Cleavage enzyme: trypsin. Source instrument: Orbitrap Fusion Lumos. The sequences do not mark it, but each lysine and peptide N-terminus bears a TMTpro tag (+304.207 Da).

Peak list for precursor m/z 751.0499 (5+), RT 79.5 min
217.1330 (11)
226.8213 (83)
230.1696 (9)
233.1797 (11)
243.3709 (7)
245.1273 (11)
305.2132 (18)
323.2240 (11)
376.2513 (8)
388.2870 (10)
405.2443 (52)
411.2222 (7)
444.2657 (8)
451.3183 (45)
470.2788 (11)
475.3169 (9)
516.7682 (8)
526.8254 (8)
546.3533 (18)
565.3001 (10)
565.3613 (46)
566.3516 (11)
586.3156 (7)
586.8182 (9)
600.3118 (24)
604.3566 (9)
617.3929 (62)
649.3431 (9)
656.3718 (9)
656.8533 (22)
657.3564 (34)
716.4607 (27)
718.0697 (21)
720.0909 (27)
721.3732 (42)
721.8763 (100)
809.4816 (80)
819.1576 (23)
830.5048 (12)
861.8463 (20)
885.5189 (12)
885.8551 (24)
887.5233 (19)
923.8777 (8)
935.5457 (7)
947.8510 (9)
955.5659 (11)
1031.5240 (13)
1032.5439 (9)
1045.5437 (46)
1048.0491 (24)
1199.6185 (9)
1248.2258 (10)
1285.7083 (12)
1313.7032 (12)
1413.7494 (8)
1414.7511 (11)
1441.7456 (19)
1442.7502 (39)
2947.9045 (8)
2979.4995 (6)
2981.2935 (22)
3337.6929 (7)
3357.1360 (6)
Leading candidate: AVAAVNGPIAQALIGKDAKDQAGIDK
Confidence: uncertain
Other contenders: AVAAVNGPIAQAILGKDAKDQAGIDK (uncertain)
These differ only by I and L, which have the same mass.
Observed mass: 3750.213 Da
Annotated peaks for the first candidate:
- 305.2132: whole tag
- 376.2513: b1
- 451.3183: y1
- 475.3169: b2
- 546.3533: b3
- 566.3516: y2
- 617.3929: b4
- 716.4607: b5
- 720.0909: y12+++
- 819.1576: y15+++
- 830.5048: b6
- 861.8463: y16+++
- 885.5189: y17+++
- 885.8551: y17+++ isotope
- 887.5233: b7
- 935.5457: y6
- 955.5659: y19+++
Another precursor seems to contribute: MREFYPALEPFNK, charge 3, m/z 750.75; its peaks: y2 565.3613, y4 809.4816, b5 1031.5240, b7 1199.6185, b9 1441.7456